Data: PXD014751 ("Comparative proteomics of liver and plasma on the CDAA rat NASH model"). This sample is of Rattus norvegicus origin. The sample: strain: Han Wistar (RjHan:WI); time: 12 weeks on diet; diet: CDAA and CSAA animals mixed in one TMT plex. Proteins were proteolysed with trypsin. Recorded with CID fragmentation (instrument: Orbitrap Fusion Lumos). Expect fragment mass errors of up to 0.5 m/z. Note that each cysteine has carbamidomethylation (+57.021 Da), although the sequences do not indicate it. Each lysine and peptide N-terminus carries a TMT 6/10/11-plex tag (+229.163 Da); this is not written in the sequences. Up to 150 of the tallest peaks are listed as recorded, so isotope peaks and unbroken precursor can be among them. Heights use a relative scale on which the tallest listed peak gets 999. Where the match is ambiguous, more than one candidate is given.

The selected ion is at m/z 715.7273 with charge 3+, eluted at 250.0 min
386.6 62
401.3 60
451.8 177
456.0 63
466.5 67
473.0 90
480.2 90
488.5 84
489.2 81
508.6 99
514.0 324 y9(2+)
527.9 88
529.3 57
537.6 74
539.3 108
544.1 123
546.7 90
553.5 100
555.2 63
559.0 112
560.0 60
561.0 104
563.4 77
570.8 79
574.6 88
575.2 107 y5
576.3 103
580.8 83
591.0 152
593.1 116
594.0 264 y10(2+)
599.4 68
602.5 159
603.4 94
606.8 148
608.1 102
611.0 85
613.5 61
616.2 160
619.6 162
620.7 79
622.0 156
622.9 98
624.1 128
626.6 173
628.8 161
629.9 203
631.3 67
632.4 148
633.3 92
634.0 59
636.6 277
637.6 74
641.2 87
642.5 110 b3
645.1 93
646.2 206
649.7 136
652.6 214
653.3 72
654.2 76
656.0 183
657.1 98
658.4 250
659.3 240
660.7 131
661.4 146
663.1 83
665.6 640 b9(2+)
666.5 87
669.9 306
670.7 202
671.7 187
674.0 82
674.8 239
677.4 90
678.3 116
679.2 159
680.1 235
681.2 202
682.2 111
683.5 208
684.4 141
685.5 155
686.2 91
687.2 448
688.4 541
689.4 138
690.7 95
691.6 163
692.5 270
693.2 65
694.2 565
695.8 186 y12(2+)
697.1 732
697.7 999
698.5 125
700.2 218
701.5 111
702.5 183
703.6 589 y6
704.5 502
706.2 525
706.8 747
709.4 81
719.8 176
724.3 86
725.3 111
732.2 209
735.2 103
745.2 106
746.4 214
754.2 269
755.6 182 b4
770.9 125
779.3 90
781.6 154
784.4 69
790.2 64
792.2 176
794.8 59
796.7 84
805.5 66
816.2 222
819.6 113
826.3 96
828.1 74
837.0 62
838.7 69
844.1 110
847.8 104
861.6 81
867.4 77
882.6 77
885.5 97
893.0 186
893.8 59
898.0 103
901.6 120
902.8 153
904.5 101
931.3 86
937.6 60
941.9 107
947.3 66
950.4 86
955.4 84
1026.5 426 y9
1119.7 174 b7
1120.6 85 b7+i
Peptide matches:
  LLWLFGCPLLQDDVAR | 99%
Precursor error: -2.5 ppm
Matched intensity: 13%
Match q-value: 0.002
Observed mass: 2144.160 Da